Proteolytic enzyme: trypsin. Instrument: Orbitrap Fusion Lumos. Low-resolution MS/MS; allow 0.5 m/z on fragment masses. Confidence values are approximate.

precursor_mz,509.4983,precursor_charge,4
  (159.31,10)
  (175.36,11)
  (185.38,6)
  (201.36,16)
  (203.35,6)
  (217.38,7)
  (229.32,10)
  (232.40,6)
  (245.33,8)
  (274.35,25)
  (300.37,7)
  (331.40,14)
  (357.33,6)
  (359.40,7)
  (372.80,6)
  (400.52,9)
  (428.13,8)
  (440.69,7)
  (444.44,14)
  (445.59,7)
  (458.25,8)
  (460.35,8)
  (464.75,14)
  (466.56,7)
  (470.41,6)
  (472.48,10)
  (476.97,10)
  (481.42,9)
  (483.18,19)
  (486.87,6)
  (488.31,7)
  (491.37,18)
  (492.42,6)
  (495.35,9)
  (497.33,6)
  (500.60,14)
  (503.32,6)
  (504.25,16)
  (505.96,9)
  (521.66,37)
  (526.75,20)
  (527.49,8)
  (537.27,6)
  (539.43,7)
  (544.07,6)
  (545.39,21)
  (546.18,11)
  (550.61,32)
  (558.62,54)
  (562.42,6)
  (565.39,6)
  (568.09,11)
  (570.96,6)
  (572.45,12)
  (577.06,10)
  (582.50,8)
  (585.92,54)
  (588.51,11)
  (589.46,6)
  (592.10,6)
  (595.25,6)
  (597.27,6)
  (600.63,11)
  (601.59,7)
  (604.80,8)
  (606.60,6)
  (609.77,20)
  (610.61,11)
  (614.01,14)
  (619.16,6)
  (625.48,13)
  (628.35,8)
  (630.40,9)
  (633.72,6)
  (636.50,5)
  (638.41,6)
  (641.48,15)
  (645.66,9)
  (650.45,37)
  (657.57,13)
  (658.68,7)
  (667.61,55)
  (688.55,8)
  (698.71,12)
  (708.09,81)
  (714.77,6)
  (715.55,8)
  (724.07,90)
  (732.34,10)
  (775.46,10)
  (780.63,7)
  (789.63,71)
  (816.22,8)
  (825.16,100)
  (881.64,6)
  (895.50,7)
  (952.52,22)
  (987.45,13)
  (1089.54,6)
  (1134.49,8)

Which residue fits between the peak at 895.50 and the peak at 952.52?
For a gap of 57.02, the match is glycine (G), with residue mass 57.02.

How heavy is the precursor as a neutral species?
Mass (neutral) 2033.964 Da, computed as (m/z − 1.00728) × 4.

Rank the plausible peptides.
TGDIAMLDEHGYC[Carbamidomethyl]KIVGR 99%

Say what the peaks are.
175.36 y1 +R
232.40 y2 +G
331.40 y3 +V
444.44 y4 +I
572.45 y5 +K
895.50 y7 +YC[Carbamidomethyl]
952.52 y8 +G
476.97 y8^2
545.39 y9^2 +H
667.61 y11^2 +DE
724.07 y12^2 +L
483.18 y12^3
789.63 y13^2 +M
825.16 y14^2 +A
550.61 y14^3
881.64 y15^2 +I
645.66 y17^3 +GD
159.31 b2 +TG
274.35 b3 +D
458.25 b5 +IA
570.96 b11^2
732.34 b13^2 or y6

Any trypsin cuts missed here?
1: after K14.

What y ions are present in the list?
y1, y2, y3, y4, y5, y7, y8, y9, y11, y12, y13, y14, y15 and y17.

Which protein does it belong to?
Medium-chain acyl-CoA ligase ACSF2, mitochondrial (ACSF2, A0ABM5FMT7), residues 530 to 547.

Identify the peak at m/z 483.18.
m/z 483.18 is identified as y12^3, representing the last 12 residues (LDEHGYCKIVGR), charge 3+.